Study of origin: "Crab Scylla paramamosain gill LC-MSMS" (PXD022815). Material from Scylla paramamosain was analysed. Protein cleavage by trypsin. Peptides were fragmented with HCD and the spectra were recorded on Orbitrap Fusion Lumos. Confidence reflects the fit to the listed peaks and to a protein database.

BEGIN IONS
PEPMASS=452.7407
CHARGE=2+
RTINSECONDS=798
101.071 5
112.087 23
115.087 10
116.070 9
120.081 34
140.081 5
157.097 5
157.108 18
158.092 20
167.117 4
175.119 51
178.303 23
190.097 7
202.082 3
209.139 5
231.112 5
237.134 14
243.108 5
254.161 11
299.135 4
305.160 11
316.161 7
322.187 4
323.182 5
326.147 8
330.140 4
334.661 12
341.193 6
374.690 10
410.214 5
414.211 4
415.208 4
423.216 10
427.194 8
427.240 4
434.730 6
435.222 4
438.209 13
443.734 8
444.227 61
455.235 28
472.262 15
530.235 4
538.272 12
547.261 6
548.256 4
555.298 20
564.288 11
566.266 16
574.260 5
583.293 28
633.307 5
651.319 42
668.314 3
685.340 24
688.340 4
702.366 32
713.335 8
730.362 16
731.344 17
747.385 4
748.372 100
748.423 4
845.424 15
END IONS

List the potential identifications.
#1 RPSNQFR (prob. 0.99)

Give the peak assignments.
101.07: imm Q | 112.09: imm R-NH3 | 120.08: imm F | 157.11: y_1-H2O | 158.09: y_1-NH3 | 175.12: y_1 | 202.08: int SN | 237.13: b_2-NH3 | 243.11: int NQ | 254.16: b_2 | 299.14: int PSN | 305.16: y_2-NH3 | 322.19: y_2 | 323.18: b_3-H2O | 330.14: int SNQ | 341.19: b_3 | 374.69: y_6 2+ | 427.19: int PSNQ | 427.24: a_4 | 438.21: b_4-NH3 | 443.73: precursor-H2O 2+ | 444.23: precursor-NH3 2+ | 455.24: b_4 | 547.26: y_4-NH3 | 555.30: a_5 | 564.29: y_4 | 566.27: b_5-NH3 | 574.26: int PSNQF | 583.29: b_5 | 633.31: y_5-H2O | 651.32: y_5 | 702.37: a_6 | 713.34: b_6-NH3 | 730.36: b_6 | 731.34: y_6-NH3 | 748.37: y_6